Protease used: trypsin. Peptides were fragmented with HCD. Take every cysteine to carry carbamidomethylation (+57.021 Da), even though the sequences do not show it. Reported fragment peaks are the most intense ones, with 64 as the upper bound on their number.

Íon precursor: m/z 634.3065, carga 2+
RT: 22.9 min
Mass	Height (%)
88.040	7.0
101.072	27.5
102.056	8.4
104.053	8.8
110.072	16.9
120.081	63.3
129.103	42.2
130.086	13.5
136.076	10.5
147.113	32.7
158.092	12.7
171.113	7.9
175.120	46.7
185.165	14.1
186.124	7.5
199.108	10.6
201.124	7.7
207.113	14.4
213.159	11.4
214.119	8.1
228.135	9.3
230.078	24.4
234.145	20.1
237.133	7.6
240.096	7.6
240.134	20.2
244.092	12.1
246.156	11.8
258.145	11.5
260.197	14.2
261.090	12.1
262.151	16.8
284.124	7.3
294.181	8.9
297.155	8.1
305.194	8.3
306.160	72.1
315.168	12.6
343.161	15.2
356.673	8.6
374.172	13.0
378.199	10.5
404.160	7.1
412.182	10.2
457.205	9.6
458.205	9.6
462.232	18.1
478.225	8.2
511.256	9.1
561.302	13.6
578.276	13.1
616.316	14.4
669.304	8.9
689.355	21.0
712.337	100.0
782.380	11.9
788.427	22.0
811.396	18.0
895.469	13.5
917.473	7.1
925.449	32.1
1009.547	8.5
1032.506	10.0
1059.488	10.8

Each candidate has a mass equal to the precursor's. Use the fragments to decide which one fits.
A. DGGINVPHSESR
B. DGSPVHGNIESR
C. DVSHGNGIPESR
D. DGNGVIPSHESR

Answer: A
In terms of matched b and y ions, the counts are 9 for A, 2 for B, 2 for C and 4 for D.

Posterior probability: 0.99
Fragment ions: 712.337: y6, 175.120: y1, 925.449: y8, 230.078: b3, 110.072: imm H, 262.151: y2, 343.161: b4, 158.092: y1-17, 315.168: a4, 457.205: b5, 228.135: internal GGI, 511.256: y9-17^2, 356.673: y6^2, 102.056: imm E, 478.225: y4, 88.040: a1